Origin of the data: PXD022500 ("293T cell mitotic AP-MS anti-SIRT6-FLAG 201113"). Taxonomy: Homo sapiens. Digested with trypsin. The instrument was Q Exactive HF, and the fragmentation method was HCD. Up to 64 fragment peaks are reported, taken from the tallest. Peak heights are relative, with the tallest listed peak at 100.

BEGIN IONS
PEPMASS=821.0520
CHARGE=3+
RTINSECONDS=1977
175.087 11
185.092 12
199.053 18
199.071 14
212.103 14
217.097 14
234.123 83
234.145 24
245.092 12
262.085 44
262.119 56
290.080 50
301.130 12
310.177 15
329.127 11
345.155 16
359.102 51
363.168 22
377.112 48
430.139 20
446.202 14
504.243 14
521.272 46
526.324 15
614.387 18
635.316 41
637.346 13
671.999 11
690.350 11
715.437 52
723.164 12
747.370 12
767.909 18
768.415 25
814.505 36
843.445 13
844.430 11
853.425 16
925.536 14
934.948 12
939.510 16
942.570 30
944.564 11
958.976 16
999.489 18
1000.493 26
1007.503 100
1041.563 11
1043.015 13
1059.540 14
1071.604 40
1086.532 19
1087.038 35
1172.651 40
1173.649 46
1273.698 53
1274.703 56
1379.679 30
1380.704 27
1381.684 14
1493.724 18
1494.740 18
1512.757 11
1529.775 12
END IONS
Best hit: C(+57.02)ESAPGC(+71.04)GVWQRPVIDNPNYK
How sure: 0.75
Interpreted peaks: y17 2+ at 1007.503; b3-H2O at 359.102; b2 at 290.080; b3 at 377.112; y4 at 521.272; a2 at 262.085; y5 at 635.316; y19 2+ isotope at 1087.038; b4-H2O at 430.139; y19 2+ at 1086.532; y16 2+ at 958.976; y2 at 310.177; y9 at 1059.540; y4-NH3 at 504.243; y14 2+ at 843.445; y18 2+ at 1043.015; y12 at 1529.775; internal PGC(+71.04) at 329.127; y12-NH3 at 1512.757